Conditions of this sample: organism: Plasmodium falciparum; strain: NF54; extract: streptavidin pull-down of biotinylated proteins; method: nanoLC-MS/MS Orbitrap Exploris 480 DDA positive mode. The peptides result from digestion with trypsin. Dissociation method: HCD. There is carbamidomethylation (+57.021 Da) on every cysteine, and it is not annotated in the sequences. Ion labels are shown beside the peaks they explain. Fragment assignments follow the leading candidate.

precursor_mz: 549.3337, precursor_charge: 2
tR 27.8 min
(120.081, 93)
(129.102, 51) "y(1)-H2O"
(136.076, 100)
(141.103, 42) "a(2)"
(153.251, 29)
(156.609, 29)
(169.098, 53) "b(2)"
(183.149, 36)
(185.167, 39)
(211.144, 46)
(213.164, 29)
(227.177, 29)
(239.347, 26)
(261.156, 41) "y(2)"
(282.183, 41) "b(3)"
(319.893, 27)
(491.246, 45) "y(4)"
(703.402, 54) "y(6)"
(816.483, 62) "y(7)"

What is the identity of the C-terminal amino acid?
Lysine (K).

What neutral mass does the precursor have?
1096.653 Da, where the mass equals 2 times (m/z − 1.00728).

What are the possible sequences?
APIIVITENK
Estimated confidence: confident

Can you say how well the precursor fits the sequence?
By calculation the m/z is 549.3319, which means an error of +3.3 ppm.

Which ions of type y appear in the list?
y2, y4, y6 and y7.